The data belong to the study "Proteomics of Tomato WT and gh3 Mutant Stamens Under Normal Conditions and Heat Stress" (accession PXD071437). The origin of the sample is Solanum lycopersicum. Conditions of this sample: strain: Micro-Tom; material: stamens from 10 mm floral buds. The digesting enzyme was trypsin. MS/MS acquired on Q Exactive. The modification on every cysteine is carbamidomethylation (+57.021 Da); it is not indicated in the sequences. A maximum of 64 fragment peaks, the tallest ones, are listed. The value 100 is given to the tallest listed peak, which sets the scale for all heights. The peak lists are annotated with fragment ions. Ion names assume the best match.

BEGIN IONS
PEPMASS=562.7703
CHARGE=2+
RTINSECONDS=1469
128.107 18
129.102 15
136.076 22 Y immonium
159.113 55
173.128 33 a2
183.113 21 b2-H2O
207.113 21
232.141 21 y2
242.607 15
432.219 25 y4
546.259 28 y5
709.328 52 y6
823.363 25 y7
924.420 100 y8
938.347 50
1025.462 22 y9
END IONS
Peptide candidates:
* VTTNYNAEGR, 99%
Modifications: none
Monoisotopic mass: 1123.5258 Da
Bond coverage: 7 of 9
Protein: Peptidase M1 alanyl aminopeptidase C-terminal domain-containing protein (A0A3Q7HW79)
Location: 61-70
Organism: Solanum lycopersicum
Neutral mass: 1123.526 Da
Stretches of unproven order: A7-E8, G9-R10